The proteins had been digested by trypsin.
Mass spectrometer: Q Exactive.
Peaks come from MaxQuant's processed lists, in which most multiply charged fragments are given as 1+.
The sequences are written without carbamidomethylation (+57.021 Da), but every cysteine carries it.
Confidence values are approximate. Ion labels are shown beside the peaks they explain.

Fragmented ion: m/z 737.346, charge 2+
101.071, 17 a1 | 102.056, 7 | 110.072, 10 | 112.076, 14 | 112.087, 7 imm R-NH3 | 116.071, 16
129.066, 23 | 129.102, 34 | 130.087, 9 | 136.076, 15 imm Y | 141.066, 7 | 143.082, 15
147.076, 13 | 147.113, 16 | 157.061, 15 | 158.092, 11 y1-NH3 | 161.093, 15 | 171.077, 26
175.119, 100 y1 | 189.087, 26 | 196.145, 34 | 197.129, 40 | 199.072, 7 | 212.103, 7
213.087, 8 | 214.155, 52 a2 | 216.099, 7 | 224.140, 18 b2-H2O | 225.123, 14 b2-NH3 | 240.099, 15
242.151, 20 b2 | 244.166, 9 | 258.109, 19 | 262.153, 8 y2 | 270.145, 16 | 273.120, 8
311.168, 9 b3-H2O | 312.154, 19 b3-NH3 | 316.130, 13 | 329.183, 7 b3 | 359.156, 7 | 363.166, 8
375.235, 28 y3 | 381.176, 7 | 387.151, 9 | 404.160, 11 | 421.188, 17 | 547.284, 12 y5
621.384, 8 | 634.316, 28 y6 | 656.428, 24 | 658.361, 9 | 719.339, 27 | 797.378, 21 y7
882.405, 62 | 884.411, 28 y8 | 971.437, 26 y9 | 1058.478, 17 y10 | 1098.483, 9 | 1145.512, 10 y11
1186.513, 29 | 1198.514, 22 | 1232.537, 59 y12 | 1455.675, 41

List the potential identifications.
QLSSSSSYSGDISR, probability 0.99

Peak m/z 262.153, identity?
m/z 262.153 is identified as y2, representing the last 2 residues (SR), charge 1+.